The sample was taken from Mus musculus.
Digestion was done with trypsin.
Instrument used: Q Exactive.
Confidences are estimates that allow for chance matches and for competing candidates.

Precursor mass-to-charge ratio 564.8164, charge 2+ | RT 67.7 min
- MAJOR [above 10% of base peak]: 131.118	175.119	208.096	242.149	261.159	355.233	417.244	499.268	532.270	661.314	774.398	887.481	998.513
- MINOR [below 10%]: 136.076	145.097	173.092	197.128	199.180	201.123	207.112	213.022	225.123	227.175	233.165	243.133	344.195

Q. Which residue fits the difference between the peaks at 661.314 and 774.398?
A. Taking the difference yields 113.084, in agreement with leucine or isoleucine (L/I), residue mass 113.084.

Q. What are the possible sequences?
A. LQLLEDLER
Estimated confidence: high, 99%

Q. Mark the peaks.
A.
- 175.119: y1
- 199.180: internal-LL-CO
- 225.123: b2-NH3
- 227.175: internal-LL
- 242.149: b2
- 243.133: internal-LE
- 355.233: b3
- 417.244: y3
- 499.268: y8-H2O 2+
- 532.270: y4
- 661.314: y5
- 774.398: y6
- 887.481: y7
- 998.513: y8-NH3

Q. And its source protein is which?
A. Laminin subunit beta-1 (Lamb1, P02469), residues 1737 to 1745.

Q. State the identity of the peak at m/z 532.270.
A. The signal at m/z 532.270 corresponds to y4, namely the last 4 residues (DLER), charge 1+.